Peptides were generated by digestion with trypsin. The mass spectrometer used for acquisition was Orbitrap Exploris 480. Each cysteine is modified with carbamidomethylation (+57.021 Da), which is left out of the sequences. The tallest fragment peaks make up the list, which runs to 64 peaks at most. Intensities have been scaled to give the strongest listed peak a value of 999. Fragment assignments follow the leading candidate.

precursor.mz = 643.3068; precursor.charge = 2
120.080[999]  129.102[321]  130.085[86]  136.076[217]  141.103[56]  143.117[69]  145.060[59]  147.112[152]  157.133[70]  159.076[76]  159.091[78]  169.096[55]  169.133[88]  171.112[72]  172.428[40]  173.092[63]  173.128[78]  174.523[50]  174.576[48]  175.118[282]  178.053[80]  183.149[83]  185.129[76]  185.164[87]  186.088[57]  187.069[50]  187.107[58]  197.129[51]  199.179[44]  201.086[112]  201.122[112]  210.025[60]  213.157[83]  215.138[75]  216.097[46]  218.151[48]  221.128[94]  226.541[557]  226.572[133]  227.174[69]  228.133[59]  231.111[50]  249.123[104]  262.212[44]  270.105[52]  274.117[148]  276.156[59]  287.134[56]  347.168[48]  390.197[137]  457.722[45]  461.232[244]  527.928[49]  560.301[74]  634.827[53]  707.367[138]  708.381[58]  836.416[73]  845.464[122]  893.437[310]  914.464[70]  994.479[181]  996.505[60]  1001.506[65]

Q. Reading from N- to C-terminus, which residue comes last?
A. It is lysine (K).

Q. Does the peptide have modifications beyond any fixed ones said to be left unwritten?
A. No, nothing to report.

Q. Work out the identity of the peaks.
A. 120.080 -> imm F, 129.102 -> y1-18, 130.085 -> y1-17, 145.060 -> b2, 147.112 -> y1, 274.117 -> b3-18, 276.156 -> y2, 390.197 -> y3, 461.232 -> y4, 560.301 -> y5, 707.367 -> y6, 836.416 -> y7, 893.437 -> y8, 994.479 -> y9

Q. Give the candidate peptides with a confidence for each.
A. {"GSFTGEFVANEK": 0.99}

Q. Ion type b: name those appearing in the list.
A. b2.